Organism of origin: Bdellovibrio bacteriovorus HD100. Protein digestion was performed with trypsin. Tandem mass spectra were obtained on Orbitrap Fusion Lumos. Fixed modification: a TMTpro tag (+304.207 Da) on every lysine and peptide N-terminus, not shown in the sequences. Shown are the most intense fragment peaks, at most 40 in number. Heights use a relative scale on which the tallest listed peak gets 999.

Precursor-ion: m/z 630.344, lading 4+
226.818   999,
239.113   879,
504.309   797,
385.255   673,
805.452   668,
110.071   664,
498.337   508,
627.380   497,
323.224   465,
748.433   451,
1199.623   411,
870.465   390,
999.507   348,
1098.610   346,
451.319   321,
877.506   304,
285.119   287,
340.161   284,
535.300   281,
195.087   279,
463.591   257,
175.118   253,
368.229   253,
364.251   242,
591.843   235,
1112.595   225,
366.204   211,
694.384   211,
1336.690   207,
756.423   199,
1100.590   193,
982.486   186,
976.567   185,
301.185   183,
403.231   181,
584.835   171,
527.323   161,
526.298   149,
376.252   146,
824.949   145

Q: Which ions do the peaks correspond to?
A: {"175.12": "y(1)+ +R", "385.26": "y(3)+ +PL", "498.34": "y(4)+ +L", "627.38": "y(5)+ +E", "756.42": "y(6)+ +E", "870.47": "y(7)+ +N", "999.51": "y(8)+ +E", "1112.60": "y(9)+ +L", "1199.62": "y(10)+ +S", "1336.69": "y(11)+ +H", "366.20": "b(4)++", "535.30": "b(7)++ +PIQ", "591.84": "b(8)++ +I", "824.95": "b(12)++", "368.23": "y(3)-NH3+", "982.49": "y(8)-NH3+", "526.30": "b(7)-H2O++", "239.11": "internal HT", "110.07": "immonium H"}

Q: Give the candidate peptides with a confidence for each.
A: THTSPIQIHSLENEELPLR [99%]

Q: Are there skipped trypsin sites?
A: The peptide contains none.

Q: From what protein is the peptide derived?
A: Phenylalanine--tRNA ligase alpha subunit (pheS, Q6MMJ2), residues 170 to 188.

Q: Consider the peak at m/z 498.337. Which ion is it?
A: m/z 498.337 is assigned as y(4)+, that is, the last 4 residues (LPLR), charge 1+.